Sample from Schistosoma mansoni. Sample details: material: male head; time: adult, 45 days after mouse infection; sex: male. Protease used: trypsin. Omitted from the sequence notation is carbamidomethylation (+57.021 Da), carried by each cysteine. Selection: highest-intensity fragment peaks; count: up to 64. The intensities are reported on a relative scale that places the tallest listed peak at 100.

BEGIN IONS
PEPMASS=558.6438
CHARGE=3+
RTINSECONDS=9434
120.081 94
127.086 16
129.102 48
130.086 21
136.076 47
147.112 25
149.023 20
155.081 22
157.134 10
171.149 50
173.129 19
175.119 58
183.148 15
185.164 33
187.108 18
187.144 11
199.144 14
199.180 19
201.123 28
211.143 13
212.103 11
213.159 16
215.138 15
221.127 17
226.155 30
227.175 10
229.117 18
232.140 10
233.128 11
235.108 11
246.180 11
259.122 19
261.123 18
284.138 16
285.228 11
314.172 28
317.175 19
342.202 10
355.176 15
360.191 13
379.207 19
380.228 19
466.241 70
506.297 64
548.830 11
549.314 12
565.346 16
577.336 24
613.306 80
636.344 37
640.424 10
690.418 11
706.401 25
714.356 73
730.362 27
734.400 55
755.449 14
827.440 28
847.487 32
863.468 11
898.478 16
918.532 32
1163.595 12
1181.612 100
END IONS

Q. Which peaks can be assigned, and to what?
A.
y1 +R	175.119
y2 +G	232.140
y3 +F	379.207
y4 +S	466.241
y5 +F	613.306
y6 +T	714.356
y7 +L	827.440
y8 +A	898.478
y10 +PW	1181.612
b2 +IP	211.143
b8	847.487
y10-H2O	1163.595
a2	183.148
int. PWA	355.176
int. PGPK	380.228
imm(F)	120.081

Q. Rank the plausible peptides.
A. IPGPKPWALTFSFGR
Probability correct: 99%

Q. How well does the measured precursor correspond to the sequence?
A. The mass error is +0.4 ppm, as the calculated m/z is 558.6436.